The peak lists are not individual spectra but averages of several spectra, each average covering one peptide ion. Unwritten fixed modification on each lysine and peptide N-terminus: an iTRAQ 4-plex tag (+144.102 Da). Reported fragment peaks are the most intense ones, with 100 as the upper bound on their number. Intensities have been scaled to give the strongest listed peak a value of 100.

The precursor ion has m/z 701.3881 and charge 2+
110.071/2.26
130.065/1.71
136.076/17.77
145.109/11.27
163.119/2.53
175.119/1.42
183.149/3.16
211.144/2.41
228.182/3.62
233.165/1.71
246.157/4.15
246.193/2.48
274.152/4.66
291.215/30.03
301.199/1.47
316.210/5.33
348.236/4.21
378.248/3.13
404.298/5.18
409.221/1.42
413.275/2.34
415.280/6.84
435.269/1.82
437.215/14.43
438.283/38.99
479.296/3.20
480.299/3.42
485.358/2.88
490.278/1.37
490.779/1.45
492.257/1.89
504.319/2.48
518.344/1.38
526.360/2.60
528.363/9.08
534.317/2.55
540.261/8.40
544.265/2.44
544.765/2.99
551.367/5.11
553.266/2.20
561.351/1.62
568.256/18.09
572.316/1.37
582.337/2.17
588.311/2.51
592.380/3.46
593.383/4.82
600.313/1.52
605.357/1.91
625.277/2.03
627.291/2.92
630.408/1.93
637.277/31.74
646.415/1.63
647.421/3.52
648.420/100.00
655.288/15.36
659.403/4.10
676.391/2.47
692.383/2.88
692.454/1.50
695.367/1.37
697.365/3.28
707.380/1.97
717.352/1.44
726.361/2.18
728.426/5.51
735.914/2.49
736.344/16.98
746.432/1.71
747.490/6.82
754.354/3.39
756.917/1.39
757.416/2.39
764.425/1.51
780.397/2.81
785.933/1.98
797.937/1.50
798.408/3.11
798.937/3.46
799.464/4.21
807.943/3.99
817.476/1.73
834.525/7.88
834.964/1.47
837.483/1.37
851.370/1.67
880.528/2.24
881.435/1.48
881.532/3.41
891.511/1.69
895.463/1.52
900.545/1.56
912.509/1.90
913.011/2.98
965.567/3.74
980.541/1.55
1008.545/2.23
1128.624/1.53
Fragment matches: 291.215 -> y(1) | 438.283 -> y(2) | 551.367 -> y(3) | 648.420 -> y(4) | 747.490 -> y(5) | 834.525 -> y(6) | 965.567 -> y(7) | 1128.624 -> y(8) | 274.152 -> b(1) | 437.215 -> b(2) | 568.256 -> b(3) | 655.288 -> b(4) | 754.354 -> b(5) | 630.408 -> y(4)-H2O | 637.277 -> b(4)-H2O | 736.344 -> b(5)-H2O | 246.157 -> a(1) | 409.221 -> a(2) | 540.261 -> a(3) | 627.291 -> a(4) | 726.361 -> a(5) | 692.383 -> parent-H2O²⁺ | 183.149 -> internal-PI-CO | 211.144 -> internal-PI | 136.076 -> imm. Y | 145.109 -> tag ion
Best match: EYMSVPIFK
Probability correct: 0.99
Runners-up: none found
Modifications: only the fixed ones; Molecular formula: C61[13C]6H104N12[15N]2O16S; Cleavages seen: 8 of 8; Order not shown by the fragments: none

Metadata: Species of origin: Plasmodium falciparum. Spectra were acquired by HCD fragmentation.